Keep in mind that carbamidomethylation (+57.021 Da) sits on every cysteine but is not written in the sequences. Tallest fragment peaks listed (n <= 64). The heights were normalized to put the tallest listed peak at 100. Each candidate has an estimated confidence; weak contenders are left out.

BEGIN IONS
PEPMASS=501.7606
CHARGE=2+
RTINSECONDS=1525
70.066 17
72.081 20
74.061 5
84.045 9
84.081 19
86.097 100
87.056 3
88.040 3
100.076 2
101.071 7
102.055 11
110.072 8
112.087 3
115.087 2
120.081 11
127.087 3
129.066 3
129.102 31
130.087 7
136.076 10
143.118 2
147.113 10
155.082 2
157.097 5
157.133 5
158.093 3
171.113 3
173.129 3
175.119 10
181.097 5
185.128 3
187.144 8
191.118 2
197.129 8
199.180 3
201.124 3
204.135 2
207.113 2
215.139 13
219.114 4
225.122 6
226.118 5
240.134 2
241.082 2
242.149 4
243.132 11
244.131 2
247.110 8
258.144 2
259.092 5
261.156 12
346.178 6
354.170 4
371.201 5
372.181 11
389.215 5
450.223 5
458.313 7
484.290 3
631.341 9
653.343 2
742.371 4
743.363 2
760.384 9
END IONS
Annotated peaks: 147.113 = y(1)+ +K, 261.156 = y(2)+ +N, 389.215 = y(3)+ +Q, 631.341 = y(5)+ +EL, 760.384 = y(6)+ +E, 243.132 = b(2)+ +(fo)-TI, 129.102 = y(1)-H2O+, 130.087 = y(1)-NH3+, 244.131 = y(2)-NH3+, 371.201 = y(3)-H2O+, 484.290 = y(4)-H2O+, 743.363 = y(6)-NH3+, 225.122 = b(2)-H2O+, 354.170 = b(3)-H2O+, 102.055 = a(1)+, 215.139 = a(2)+, 241.082 = int. EE-H2O, 242.149 = int. LQ, 259.092 = int. EE, 74.061 = immonium T, 84.045 = immonium E-H2O, 84.081 = immonium K-NH3, 86.097 = immonium L/I, 87.056 = immonium N, 101.071 = immonium Q
Interpretation: (fo)-TIEELQNK, probability 85%
Modified residues: formylation on the N-terminus | Formula: C42H71N11O17 | Calculated mass: 1001.5029 Da | Protein: Keratin, type I cytoskeletal 17 (KRT17, Q04695) | Protein positions: 137-144 | Species: Homo sapiens | Precursor neutral mass: 1001.507 Da

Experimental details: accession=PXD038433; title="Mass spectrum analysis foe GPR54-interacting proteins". Origin (species): Mus musculus. Experimental condition: strain: RAW264.7; material: macrophage cell line whole-cell lysate; time: 20 minutes; extract: anti-Gpr54 immunoprecipitation, on-bead tryptic digest. Proteins were cut into peptides with trypsin. Fragmentation was carried out by HCD, with Q Exactive as the instrument.